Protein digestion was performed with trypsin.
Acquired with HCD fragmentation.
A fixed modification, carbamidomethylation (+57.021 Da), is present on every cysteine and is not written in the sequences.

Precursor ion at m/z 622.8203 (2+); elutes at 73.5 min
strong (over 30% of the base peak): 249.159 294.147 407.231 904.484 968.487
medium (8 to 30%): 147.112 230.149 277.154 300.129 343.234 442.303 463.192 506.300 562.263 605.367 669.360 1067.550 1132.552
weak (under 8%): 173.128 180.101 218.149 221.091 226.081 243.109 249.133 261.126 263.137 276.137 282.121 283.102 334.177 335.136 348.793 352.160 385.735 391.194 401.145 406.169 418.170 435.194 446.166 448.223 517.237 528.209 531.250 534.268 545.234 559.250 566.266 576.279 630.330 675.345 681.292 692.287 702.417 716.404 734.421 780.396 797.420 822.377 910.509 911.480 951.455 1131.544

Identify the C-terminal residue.
K = lysine.

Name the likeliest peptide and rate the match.
LYGNQYVIM[Oxidation]K
ID confidence: very high

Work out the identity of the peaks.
[(249.159, "a2"), (904.484, "y8-CH4SO"), (968.487, "y8"), (407.231, "y3"), (294.147, "y2"), (277.154, "b2"), (463.192, "internal-YGNQ"), (506.300, "y4"), (669.360, "y5"), (442.303, "y4-CH4SO"), (343.234, "y3-CH4SO"), (147.112, "y1"), (605.367, "y5-CH4SO"), (230.149, "y2-CH4SO"), (1067.550, "y9-CH4SO"), (300.129, "internal-GNQ"), (559.250, "b5-NH3"), (261.126, "internal-IM[Oxidation]"), (335.136, "internal-YGN"), (1131.544, "y9"), (276.137, "y2-H2O"), (780.396, "y6-NH3"), (243.109, "internal-NQ"), (951.455, "y8-NH3"), (334.177, "b3"), (448.223, "b4"), (576.279, "b5"), (406.169, "internal-NQY"), (797.420, "y6"), (221.091, "internal-YG"), (263.137, "internal-YV"), (391.194, "internal-QYV")]

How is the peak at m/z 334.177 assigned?
m/z 334.177 is due to b3, that is, the first 3 residues (LYG), charge 1+.

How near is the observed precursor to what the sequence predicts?
Against the calculated m/z of 622.8208, the error is -0.8 ppm.